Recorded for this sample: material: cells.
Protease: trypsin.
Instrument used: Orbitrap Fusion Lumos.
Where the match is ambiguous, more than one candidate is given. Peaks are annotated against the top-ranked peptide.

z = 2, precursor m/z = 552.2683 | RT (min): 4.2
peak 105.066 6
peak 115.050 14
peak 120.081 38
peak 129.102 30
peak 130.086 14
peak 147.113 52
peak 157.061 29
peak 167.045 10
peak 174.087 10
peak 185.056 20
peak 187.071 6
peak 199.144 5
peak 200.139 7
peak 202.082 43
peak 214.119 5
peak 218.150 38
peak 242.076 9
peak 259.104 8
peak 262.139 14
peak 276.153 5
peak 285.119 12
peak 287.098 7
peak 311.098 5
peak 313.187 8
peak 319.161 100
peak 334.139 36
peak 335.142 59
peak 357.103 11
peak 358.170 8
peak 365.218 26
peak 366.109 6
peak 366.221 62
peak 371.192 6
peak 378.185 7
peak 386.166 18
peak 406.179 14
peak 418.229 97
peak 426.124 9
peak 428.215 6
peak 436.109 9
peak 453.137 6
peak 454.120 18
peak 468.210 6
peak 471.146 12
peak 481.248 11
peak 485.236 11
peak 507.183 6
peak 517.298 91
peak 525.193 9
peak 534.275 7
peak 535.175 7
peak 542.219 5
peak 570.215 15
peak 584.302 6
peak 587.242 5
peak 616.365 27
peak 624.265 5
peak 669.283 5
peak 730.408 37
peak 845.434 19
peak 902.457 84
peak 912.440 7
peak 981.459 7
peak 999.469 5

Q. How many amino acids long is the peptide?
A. 11 residues.

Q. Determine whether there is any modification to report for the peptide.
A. No.

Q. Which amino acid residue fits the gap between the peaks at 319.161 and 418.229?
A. The difference is 99.068, which corresponds to valine (V), residue mass 99.068.

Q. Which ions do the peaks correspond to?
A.
- y(1), 147.113
- y(2), 262.139
- y(3), 319.161
- y(4), 418.229
- y(5), 517.298
- y(6), 616.365
- y(7), 730.408
- y(8), 845.434
- y(9), 902.457
- b(2), 202.082
- b(3), 259.104
- b(6), 587.242
- y(1)-H2O, 129.102
- y(1)-NH3, 130.086
- y(10)-NH3, 999.469
- b(2)-NH3, 185.056
- b(3)-NH3, 242.076
- b(4)-NH3, 357.103
- b(5)-NH3, 471.146
- b(6)-NH3, 570.215
- b(7)-NH3, 669.283
- a(2), 174.087
- int(VV), 199.144
- int(NV), 214.119
- int(NGD), 287.098
- int(NVV), 313.187
- int(VVGD), 371.192
- int(GDNV), 386.166
- int(DNVV), 428.215

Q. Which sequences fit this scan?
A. SNGDNVVVGDK, 99%

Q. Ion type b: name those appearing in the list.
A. b2, b3 and b6.